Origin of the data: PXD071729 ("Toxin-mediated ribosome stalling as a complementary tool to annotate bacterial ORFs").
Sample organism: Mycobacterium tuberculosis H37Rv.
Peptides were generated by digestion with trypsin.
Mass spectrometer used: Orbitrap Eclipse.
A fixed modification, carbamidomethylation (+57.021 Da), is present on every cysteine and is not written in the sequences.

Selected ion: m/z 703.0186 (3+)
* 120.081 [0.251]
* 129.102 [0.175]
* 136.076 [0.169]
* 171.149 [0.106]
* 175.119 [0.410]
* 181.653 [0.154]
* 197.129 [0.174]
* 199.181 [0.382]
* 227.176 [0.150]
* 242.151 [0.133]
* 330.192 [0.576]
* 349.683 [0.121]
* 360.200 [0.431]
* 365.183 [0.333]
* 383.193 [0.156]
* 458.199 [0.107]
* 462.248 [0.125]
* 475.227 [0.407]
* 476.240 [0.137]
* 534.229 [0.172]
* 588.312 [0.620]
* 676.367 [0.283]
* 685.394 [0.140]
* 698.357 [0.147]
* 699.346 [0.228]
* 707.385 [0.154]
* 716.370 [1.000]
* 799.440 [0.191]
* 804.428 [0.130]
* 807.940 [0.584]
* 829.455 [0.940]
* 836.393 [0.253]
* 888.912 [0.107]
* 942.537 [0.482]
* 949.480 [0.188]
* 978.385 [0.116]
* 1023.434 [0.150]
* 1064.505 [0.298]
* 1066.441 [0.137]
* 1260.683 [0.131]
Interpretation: ILTATVDNANVLLQIDNAR with an iron(III) ion in place of three protons (+52.911 Da); the site is not settled
ID confidence: 90%
Other possibilities: none
Source protein: Keratin, type I cytoskeletal 14 (KRT14, P02533) | Taxon: Homo sapiens | Observed mass: 2106.034 Da
Fragment assignments: 175.119 y1+; 199.181 a2+; 227.176 b2+; 242.151 internal-LQ; 349.683 y6-H2O++; 360.200 y3+; 458.199 y4-NH3+; 475.227 y4+; 588.312 y5+; 698.357 y6-H2O+; 699.346 y6-NH3+; 716.370 y6+; 829.455 y7+; 942.537 y8+; 1066.441 b10+